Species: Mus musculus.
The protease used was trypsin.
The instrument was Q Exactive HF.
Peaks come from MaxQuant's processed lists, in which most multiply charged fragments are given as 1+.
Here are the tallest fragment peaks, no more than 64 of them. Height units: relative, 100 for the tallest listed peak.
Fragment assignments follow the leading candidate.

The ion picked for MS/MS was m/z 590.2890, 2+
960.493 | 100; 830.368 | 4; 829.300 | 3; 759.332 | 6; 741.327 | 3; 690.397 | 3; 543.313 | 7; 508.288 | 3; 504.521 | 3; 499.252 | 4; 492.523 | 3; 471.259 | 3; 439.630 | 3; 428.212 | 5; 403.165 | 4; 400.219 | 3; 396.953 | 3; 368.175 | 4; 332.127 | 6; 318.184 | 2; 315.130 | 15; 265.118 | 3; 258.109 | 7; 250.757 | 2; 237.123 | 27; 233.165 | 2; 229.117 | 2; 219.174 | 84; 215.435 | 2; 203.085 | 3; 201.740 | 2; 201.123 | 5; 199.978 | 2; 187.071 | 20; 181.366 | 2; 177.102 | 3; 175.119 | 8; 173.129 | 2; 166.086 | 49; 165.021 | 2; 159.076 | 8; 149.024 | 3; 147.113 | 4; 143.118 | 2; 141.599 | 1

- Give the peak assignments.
  166.086 -> y1 +F; 237.123 -> y2 +A; 187.071 -> b2 +DA; 258.109 -> b3 +A; 315.130 -> b4 +G; 428.212 -> b5 +I; 499.252 -> b6 +A; 759.332 -> b8 +ME; 830.368 -> b9 +A; 741.327 -> b8-H2O; 159.076 -> a2; 400.219 -> a5; 471.259 -> a6; 332.127 -> int(AME); 403.165 -> int(AMEA)

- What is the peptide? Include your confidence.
  DAAGIAMEAIAF
Assignment confidence: confident

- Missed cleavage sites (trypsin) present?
  No missed sites.